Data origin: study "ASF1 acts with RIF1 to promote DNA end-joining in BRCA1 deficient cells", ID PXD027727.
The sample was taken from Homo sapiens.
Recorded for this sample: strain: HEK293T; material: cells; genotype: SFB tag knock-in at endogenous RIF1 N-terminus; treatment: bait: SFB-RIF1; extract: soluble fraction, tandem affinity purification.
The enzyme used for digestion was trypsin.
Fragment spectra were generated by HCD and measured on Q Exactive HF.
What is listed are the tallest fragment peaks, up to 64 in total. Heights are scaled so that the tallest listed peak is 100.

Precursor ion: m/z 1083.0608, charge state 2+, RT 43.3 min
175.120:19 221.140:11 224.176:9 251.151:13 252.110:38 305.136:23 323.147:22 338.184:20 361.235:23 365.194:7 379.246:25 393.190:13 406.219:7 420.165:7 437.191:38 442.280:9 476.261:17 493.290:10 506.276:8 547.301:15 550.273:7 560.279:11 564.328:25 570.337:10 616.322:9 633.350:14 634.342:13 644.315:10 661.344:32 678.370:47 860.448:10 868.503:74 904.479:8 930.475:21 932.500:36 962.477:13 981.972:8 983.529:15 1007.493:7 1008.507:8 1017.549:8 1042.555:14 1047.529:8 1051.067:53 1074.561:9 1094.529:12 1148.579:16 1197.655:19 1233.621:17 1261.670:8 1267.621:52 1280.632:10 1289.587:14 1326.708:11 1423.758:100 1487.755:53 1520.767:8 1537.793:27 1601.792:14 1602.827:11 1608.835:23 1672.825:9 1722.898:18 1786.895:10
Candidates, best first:
* KIHNANPELTDGQIQAM[Oxidation]LR | 0.99
Modified residues: oxidation on M17 | Theoretical neutral mass: 2164.1059 Da | Explained intensity: 71% | Cleavages seen: 12 of 18 | Protein: Acetyl-CoA carboxylase 1 (ACACA, Q13085) | Organism: Homo sapiens | Precursor neutral mass: 2164.107 Da
Marked peaks: 175.120: y1 | 506.276: y4 | 634.342: y5 | 932.500: y8 | 1047.529: y9 | 1148.579: y10 | 1261.670: y11 | 1487.755: y13 | 1601.792: y14 | 1672.825: y15 | 1786.895: y16 | 962.477: y17(2+) | 379.246: b3 | 493.290: b4 | 564.328: b5 | 678.370: b6 | 904.479: b8 | 1017.549: b9 | 1233.621: b11 | 442.280: y4-CH4SO | 570.337: y5-CH4SO | 868.503: y8-CH4SO | 983.529: y9-CH4SO | 1197.655: y11-CH4SO | 1326.708: y12-CH4SO | 1423.758: y13-CH4SO | 1537.793: y14-CH4SO | 1608.835: y15-CH4SO | 224.176: b2-H2O | 361.235: b3-H2O | 476.261: b4-NH3 | 547.301: b5-NH3 | 661.344: b6-NH3 | 930.475: b17-H2O(2+) | 1051.067: precursor-CH4SO(2+) | 1074.561: precursor-NH3(2+) | 323.147: int. HNA | 365.194: int. IHN | 437.191: int. HNAN